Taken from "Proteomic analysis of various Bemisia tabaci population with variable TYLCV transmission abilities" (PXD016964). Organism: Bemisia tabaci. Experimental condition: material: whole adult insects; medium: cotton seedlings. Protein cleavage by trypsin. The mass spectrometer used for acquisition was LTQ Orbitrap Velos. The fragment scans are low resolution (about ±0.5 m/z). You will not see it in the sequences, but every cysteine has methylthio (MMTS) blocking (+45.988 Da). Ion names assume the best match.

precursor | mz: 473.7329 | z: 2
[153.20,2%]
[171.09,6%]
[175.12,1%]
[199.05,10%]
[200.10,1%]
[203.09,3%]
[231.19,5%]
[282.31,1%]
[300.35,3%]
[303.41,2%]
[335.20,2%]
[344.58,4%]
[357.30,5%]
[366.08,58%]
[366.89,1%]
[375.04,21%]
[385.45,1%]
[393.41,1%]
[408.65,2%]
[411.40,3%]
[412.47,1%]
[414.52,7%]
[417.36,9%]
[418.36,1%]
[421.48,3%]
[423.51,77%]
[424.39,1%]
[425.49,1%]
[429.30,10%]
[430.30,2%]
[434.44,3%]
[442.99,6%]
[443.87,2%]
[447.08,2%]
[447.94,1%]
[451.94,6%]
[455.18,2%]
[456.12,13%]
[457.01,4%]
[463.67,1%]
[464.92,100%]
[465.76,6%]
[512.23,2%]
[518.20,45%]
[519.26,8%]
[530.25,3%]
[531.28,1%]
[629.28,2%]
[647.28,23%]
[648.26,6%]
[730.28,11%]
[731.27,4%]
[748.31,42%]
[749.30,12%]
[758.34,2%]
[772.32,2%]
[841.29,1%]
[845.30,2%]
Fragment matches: y(1) +R = 175.12; y(3) +NQ = 417.36; y(4) +T = 518.20; y(5) +E = 647.28; y(6) +T = 748.31; y(6)^2 = 375.04; y(7)^2 +P = 423.51; b(2) +TP = 199.05; b(4) +TE = 429.30; b(5) +T = 530.25; b(7) +NQ = 772.32; y(6)-H2O = 730.28; a(2) = 171.09; prec-H2O^2 = 464.92; y(3) iso1 = 418.36; b(4) iso1 = 430.30; y(4) iso1 = 519.26; b(5) iso1 = 531.28; y(5) iso1 = 648.26; y(6) iso1 = 749.30
Potential peptides:
  TPTETNQR 99%
Modified residues: none | Theoretical neutral mass: 945.4516 Da | Matched intensity: 70% | Bonds covered: 6 of 7 | Source protein: Glutamine synthetase (BEMITA_LOCUS6717, A0A7S5HG41)